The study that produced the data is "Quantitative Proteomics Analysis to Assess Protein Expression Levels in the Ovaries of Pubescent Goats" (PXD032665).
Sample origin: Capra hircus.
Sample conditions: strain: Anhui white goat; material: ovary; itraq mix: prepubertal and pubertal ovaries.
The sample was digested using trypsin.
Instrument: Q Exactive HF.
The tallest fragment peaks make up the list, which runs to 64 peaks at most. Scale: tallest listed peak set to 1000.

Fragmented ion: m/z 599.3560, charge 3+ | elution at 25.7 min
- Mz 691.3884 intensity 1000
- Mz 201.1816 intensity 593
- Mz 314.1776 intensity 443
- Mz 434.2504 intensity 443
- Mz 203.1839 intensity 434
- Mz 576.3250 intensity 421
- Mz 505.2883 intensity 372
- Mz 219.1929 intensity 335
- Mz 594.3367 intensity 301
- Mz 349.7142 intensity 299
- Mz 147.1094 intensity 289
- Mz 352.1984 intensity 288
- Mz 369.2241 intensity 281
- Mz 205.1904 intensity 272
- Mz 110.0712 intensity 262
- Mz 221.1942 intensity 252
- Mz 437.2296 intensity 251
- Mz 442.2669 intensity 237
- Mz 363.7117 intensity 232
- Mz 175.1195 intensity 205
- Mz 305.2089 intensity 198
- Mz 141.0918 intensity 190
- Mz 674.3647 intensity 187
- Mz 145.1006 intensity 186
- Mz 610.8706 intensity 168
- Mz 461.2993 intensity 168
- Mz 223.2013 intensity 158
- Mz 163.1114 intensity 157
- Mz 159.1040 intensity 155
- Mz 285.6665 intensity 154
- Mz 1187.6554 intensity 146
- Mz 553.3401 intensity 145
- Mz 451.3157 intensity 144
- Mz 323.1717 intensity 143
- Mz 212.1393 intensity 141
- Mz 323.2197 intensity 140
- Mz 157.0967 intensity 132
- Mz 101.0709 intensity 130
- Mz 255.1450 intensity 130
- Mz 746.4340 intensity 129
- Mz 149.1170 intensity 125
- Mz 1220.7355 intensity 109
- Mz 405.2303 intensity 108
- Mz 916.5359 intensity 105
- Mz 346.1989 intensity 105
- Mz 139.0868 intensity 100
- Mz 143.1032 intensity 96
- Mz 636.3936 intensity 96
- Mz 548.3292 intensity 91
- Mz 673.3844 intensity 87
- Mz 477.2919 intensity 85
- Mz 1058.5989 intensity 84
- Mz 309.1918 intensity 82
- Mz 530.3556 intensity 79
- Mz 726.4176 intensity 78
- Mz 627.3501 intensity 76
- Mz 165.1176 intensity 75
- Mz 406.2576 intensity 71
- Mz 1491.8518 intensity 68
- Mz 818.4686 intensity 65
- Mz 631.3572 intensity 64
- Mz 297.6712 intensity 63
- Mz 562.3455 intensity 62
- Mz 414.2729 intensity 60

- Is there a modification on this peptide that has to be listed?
  Yes, report an iTRAQ 8-plex tag on the N-terminus and an iTRAQ 8-plex tag on K5.

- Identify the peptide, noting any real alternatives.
  [iTRAQ8plex]-EAAPK[iTRAQ8plex]PPQPPR [firm, 99%]

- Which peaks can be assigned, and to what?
  imm. Q (101.0709), y1 (175.1195), y2-NH3 (255.1450), y5^2+ (297.6712), intact tag (305.2089), int. PPQ (323.1717), y6^2+ (346.1989), y3-NH3 (352.1984), y3 (369.2241), a1 (406.2576), b1 (434.2504), a2 (477.2919), b2 (505.2883), a3 (548.3292), b5^2+ (553.3401), y7^2+ (562.3455), b3 (576.3250), y5 (594.3367), y8^2+ (610.8706), b4 (673.3844), y6-NH3 (674.3647), y6 (691.3884), y8 (1220.7355)

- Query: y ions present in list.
  y1, y3, y5, y6, y7 and y8.

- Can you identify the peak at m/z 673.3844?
  That's b4 at m/z 673.3844, in other words the first 4 residues (EAAP), charge 1+.